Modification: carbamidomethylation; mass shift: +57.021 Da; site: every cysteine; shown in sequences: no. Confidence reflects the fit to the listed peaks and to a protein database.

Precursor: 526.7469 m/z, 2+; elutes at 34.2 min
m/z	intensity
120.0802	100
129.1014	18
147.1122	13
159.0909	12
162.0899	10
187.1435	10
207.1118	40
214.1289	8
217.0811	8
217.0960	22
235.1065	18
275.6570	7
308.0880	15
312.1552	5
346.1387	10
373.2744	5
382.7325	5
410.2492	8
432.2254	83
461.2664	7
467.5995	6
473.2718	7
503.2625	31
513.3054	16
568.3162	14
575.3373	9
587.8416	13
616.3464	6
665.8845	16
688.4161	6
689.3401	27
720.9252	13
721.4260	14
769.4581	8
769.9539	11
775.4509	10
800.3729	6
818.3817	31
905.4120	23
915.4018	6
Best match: FSEWAPGMK
Confidence in the match: 99%
Modifications: none; Chemical formula: C49H69N11O13S; Calculated mass: 1051.4797 Da; Precursor error: -0.4 ppm; Cleavages seen: 6 of 8
Annotated peaks: 120.08 is immonium F; 129.10 is y1-H2O; 147.11 is y1; 159.09 is immonium W; 207.11 is a2; 217.08 is SE internal; 217.10 is b2-H2O; 235.11 is b2; 346.14 is b3-H2O; 432.23 is y4; 503.26 is y5; 689.34 is y6; 800.37 is y7-H2O; 818.38 is y7; 905.41 is y8
Likely interfering peptide: GRPVTGPGNRPLKSLSDLLK [z=4] - 214.13 is b2; 410.25 is b4; 568.32 is b6; 575.34 is y5; 688.42 is y6; 775.45 is y7

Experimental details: The sample comes from Mycolicibacterium smegmatis. Experimental condition: material: cells; genotype: CarD-FLAG; treatment: anhydrotetracycline induction; dose: 1 ng/mL anhydrotetracycline; time: stationary phase (24 h); medium: Middlebrook 7H9 with 0.2% glycerol and 0.05% Tween 80; extract: anti-FLAG immunoprecipitation eluate. Enzymatic digestion was performed using trypsin. Measured on Orbitrap Fusion Lumos (HCD).